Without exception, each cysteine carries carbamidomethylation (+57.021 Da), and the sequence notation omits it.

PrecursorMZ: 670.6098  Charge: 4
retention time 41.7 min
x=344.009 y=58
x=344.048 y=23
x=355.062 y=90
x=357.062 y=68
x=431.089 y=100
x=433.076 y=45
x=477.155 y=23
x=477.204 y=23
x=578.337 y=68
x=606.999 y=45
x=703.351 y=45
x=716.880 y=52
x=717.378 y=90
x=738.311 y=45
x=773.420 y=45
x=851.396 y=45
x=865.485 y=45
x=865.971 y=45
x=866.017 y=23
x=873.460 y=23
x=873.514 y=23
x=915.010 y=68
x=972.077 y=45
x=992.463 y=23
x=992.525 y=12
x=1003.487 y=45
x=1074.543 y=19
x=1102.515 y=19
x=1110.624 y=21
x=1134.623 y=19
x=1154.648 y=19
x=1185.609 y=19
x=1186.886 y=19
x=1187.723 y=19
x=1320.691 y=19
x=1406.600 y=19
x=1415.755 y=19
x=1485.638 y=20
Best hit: TEVMNYLVALLYDGLNNKRPLDK
P(correct): 0.90
Could also be: none
Modified residues: none | Formula: C120H195N31O36S | Bonds covered: 6 of 22 | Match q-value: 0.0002
What each peak is:
y12 2+	716.880
y12 2+ isotope	717.378
b6	738.311
y13 2+	773.420
b7	851.396
y15 2+	865.485
y16 2+	915.010
b9-H2O	1003.487
y10	1154.648

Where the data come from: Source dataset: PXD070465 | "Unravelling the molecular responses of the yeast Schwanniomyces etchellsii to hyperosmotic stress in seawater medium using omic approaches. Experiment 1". Digestion protease: trypsin. The mass spectrometer used for acquisition was TripleTOF 6600+.